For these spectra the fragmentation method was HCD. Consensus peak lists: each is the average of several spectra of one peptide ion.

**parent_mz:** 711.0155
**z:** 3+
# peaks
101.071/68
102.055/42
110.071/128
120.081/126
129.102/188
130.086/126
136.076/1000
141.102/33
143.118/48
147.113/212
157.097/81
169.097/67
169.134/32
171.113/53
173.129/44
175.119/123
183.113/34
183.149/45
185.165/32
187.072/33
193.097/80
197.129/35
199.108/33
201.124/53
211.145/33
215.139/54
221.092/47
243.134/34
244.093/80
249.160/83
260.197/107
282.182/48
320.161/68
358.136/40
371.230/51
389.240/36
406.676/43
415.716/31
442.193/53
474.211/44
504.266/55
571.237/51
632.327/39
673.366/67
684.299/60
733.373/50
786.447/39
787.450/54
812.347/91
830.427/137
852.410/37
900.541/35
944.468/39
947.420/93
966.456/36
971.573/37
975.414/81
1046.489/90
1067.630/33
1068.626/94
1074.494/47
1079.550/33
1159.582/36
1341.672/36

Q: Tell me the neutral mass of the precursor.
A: The neutral mass is 2130.025 Da, from (m/z − 1.00728) × 3.

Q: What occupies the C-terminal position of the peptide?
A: K = lysine.

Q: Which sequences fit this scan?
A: VGYINDQYVLNPTQDELK and a sodium ion in place of a proton (+21.982 Da), position not fixed by the fragments, secure, 99%

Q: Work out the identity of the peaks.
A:
147.113 → y1
260.197 → y2
389.240 → y3
504.266 → y4
632.327 → y5
733.373 → y6
830.427 → y7
415.716 → y7^2+
944.468 → y8
157.097 → b2
320.161 → b3
684.299 → b6
975.414 → b8
1074.494 → b9
130.086 → y1-17
371.230 → y3-18
129.102 → a2
947.420 → a8
1046.489 → a9
171.113 → PT-28 internal
193.097 → GY-28 internal
199.108 → PT internal
215.139 → EL-28 internal
221.092 → GY internal
243.134 → EL internal
244.093 → QD internal
442.193 → PTQD internal
571.237 → PTQDE internal
101.071 → imm(Q)
102.055 → imm(E)
136.076 → imm(Y)

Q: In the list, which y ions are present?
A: y1, y2, y3, y4, y5, y6, y7 and y8.

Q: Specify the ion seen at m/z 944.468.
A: Identity of m/z 944.468: y8 - the last 8 residues (NPTQDELK), charge 1+.

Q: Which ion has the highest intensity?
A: m/z 136.076 corresponds to imm(Y), i.e. the immonium ion of tyrosine.